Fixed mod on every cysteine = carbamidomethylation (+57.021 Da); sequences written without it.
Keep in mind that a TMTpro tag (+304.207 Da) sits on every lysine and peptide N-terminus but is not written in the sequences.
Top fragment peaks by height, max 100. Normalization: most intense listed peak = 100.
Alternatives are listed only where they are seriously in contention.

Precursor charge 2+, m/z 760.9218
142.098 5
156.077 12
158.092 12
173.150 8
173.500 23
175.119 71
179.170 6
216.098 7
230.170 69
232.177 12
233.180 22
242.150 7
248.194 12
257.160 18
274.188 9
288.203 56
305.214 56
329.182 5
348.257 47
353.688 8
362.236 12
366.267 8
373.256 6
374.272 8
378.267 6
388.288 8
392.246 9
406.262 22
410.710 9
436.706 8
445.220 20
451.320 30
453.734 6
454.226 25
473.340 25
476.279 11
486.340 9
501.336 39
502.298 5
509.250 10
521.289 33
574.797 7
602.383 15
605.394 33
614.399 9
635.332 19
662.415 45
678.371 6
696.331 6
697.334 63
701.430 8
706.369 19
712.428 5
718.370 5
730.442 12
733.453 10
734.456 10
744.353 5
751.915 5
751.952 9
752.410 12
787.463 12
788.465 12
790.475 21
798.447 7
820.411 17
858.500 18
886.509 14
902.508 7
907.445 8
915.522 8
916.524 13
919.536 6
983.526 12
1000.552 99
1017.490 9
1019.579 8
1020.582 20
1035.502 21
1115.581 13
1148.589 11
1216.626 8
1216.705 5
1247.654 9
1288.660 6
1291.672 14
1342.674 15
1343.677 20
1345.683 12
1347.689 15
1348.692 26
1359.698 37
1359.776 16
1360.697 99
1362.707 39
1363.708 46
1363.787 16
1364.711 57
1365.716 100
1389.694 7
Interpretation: TDNANSQLVVR, 99%
Modifications: only the fixed ones | Chemical formula: C57[13C]7H110N18[15N]2O22 | Mass error: +0.7 ppm | Share of listed intensity explained: 28% | Species: Rattus norvegicus | Measured neutral mass: 1519.829 Da
Explained peaks:
mz,ion
158.092,y1-NH3
175.119,y1
257.160,y2-NH3
274.188,y2
305.214,cleaved tag
329.182,internal SQL
373.256,y3
378.267,a1
406.262,b1
486.340,y4
521.289,b2
614.399,y5
635.332,b3
678.371,a4
701.430,y6
706.369,b4
751.915,precursor-H2O++
752.410,precursor-NH3++
798.447,y7-NH3
820.411,b5
886.509,y8
907.445,b6
983.526,y9-NH3
1000.552,y9
1017.490,b7-H2O
1035.502,b7
1115.581,y10
1148.589,b8
1247.654,b9

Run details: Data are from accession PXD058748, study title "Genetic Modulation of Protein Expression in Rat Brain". Sample from Rattus norvegicus. The proteins had been digested by trypsin. The mass spectrometer used was Orbitrap Fusion, with HCD as the fragmentation method.